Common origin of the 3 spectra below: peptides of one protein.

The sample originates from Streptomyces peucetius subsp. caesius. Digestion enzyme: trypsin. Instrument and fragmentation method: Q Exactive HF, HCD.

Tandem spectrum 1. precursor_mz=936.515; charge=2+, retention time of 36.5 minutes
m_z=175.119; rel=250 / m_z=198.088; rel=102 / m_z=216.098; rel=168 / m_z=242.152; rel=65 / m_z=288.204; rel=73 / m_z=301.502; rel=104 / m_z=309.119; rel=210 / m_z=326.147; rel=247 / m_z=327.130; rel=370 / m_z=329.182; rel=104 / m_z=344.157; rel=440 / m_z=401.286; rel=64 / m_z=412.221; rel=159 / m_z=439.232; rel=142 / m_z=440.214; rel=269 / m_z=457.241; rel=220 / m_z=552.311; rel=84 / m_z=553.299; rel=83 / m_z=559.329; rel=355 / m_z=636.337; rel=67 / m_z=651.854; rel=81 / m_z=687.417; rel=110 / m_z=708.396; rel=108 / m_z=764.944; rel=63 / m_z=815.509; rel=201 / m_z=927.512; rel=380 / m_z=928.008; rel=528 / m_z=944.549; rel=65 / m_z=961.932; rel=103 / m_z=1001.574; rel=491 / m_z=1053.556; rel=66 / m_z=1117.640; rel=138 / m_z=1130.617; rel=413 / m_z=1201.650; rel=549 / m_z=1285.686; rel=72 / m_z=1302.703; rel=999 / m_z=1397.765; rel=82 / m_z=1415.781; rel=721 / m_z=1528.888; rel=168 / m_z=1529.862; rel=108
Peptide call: QSQILTAEGEKQSAILR [99%]
Peak identities: y1 at 175.119, b2-H2O at 198.088, b2 at 216.098, int(QI) at 242.152, y2 at 288.204, b3-H2O at 326.147, b3-NH3 at 327.130, int(SQI) at 329.182, b3 at 344.157, y3 at 401.286, b4-H2O at 439.232, b4-NH3 at 440.214, b4 at 457.241, b5-H2O at 552.311, b5-NH3 at 553.299, y12++ at 651.854, y6 at 687.417, y13++ at 708.396, y14++ at 764.944, y7 at 815.509, parent-H2O++ at 927.512, parent-NH3++ at 928.008, y8 at 944.549, y9 at 1001.574, y10 at 1130.617, y11 at 1201.650, y12-NH3 at 1285.686, y12 at 1302.703, y13-H2O at 1397.765, y13 at 1415.781, y14 at 1528.888

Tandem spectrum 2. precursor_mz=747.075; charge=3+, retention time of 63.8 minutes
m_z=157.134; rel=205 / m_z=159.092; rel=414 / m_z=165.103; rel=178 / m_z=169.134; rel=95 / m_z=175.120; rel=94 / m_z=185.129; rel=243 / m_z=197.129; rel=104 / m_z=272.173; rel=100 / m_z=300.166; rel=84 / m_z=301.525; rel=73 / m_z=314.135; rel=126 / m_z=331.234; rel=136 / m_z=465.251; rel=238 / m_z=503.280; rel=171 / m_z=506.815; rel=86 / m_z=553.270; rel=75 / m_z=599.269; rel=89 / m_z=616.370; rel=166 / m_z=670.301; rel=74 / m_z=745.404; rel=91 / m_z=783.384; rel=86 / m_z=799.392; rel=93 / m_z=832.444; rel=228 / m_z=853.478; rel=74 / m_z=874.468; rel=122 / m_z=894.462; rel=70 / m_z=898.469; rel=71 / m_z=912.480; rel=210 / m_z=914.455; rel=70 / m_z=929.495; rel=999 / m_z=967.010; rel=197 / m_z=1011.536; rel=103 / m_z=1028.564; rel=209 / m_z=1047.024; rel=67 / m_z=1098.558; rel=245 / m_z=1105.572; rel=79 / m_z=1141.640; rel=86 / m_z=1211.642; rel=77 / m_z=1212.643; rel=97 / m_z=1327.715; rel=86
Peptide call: IAEGDANKLWIVPSEIGDALK [99%]
Peak identities: a2 at 157.134, imm(W) at 159.092, int(VP-CO) at 169.134, b2 at 185.129, int(VP) at 197.129, int(PSE) at 314.135, y3 at 331.234, y9++ at 465.251, y5 at 503.280, int(PSEIGD) at 599.269, y6 at 616.370, y7 at 745.404, b8 at 799.392, y8 at 832.444, b9-H2O at 894.462, b9 at 912.480, y9 at 929.495, y10-NH3 at 1011.536, y10 at 1028.564, b10 at 1098.558, y11 at 1141.640, b11 at 1211.642, b11 13C at 1212.643, y12 at 1327.715

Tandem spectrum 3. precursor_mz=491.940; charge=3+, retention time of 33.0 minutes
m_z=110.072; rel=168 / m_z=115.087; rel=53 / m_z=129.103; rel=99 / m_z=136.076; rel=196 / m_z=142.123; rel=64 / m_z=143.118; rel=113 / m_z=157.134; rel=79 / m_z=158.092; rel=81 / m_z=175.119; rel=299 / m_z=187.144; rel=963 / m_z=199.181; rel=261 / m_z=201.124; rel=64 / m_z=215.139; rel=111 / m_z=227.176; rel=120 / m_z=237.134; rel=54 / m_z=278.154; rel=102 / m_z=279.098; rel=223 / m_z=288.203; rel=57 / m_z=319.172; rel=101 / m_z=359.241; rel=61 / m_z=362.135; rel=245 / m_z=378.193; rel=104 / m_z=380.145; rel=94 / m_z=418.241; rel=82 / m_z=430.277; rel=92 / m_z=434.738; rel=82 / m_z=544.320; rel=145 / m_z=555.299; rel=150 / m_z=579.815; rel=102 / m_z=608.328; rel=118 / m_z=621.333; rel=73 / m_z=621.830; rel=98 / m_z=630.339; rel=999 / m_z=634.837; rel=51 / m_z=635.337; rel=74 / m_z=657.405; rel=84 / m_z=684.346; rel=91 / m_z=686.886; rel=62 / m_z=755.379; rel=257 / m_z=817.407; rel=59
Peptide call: TLTSREEINAALR [99%]
Peak identities: y1-NH3 at 158.092, y1 at 175.119, a2 at 187.144, b2 at 215.139, y2 at 288.203, y3 at 359.241, y4 at 430.277, y5 at 544.320, y10++ at 579.815, y11-H2O++ at 621.333, y11-NH3++ at 621.830, y11++ at 630.339, y6 at 657.405, y12++ at 686.886, b7 at 817.407

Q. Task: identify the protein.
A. SPFH/Band 7/PHB domain protein (OGH68_07795, A0ABY6I319).

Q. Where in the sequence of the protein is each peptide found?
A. TLTSREEINAALR (131-143), QSQILTAEGEKQSAILR (197-213), IAEGDANKLWIVPSEIGDALK (260-280).

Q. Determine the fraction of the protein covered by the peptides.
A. 51/322 residues (16%).